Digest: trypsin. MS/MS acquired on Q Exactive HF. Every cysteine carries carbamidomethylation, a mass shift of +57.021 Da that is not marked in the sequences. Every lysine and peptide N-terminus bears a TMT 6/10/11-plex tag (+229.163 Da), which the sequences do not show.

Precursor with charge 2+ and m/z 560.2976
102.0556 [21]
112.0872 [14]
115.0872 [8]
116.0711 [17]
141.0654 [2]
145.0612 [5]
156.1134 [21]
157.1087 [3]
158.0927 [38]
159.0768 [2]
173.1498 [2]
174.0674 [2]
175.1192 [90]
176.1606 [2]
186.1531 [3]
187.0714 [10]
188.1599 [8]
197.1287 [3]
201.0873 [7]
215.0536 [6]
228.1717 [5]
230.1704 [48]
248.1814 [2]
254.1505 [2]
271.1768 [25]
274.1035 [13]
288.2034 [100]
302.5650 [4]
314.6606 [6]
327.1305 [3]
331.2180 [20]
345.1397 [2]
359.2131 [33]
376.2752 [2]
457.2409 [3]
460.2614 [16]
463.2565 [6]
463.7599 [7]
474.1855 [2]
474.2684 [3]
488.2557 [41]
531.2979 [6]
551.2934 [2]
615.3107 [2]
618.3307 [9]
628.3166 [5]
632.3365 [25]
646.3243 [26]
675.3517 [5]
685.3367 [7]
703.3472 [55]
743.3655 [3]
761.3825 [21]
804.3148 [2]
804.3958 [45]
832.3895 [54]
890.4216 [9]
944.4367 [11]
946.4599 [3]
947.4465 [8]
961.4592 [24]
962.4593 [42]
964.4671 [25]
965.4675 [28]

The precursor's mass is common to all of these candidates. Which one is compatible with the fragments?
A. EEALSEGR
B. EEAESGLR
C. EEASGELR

EEASGELR, option C.

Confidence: near certain
Marked peaks:
- 175.1192: y1
- 288.2034: y2
- 474.2684: y4
- 632.3365: y6
- 761.3825: y7
- 359.2131: b1
- 488.2557: b2
- 646.3243: b4
- 703.3472: b5
- 832.3895: b6
- 157.1087: y1-18
- 158.0927: y1-17
- 271.1768: y2-17
- 457.2409: y4-17
- 615.3107: y6-17
- 743.3655: y7-18
- 628.3166: b4-18
- 685.3367: b5-18
- 331.2180: a1
- 460.2614: a2
- 531.2979: a3
- 618.3307: a4
- 675.3517: a5
- 804.3958: a6
- 551.2934: prec-18(2+)
- 141.0654: int AS-18
- 145.0612: int SG
- 159.0768: int AS
- 187.0714: int GE
- 201.0873: int EA
- 274.1035: int SGE
- 345.1397: int EASG
- 102.0556: immonium E
- 112.0872: immonium R-17
- 230.1704: whole tag